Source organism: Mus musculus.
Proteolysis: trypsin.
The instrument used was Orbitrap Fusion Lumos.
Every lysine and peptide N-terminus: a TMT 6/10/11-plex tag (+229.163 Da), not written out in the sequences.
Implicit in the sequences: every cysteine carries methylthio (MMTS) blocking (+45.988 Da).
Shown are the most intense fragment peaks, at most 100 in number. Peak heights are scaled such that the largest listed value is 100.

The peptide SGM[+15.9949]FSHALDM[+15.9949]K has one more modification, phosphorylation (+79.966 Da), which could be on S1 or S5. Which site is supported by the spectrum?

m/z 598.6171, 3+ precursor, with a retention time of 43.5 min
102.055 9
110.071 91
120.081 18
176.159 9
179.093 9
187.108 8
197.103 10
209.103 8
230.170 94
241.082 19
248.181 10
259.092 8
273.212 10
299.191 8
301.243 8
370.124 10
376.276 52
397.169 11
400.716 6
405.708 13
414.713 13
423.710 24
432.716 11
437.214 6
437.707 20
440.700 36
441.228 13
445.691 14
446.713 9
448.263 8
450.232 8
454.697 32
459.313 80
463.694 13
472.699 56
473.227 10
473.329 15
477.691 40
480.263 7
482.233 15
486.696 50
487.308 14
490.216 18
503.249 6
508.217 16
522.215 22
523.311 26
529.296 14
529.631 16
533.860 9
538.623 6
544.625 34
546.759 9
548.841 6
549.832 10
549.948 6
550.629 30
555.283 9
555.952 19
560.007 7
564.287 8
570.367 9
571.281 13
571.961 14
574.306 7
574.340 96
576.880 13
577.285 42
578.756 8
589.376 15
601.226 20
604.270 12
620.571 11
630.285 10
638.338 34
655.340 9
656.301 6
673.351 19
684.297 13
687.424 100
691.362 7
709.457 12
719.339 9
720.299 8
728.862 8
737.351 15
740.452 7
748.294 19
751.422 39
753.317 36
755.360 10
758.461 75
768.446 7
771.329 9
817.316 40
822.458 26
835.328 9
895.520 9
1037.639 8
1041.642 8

The peptide is S[+79.9663]GM[+15.9949]FSHALDM[+15.9949]K, with the modification on S1. Ion(s) b1 at 397.169, b3 at 601.226 and b4 at 748.294: match for S1, no match for S5.

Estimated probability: 99%
Ions assigned:
  376.276 y1
  523.311 y2
  638.338 y3
  751.422 y4
  822.458 y5
  480.263 y6^2
  397.169 b1
  601.226 b3
  748.294 b4
  835.328 b5
  486.696 b6^2
  522.215 b7^2
  578.756 b8^2
  459.313 y2-CH4SO
  574.340 y3-CH4SO
  687.424 y4-CH4SO
  758.461 y5-CH4SO
  895.520 y6-CH4SO
  448.263 y6-CH4SO^2
  503.249 b3-H3PO4
  684.297 b4-CH4SO
  737.351 b5-H3PO4
  771.329 b5-CH4SO
  817.316 b5-H2O
  437.707 b6-H3PO4^2
  477.691 b6-H2O^2
  473.227 b7-H3PO4^2
  720.299 a4
  577.285 parent-CH4SO^3
  437.214 int HALD
  110.071 immonium H
  120.081 immonium F
  230.170 cleaved tag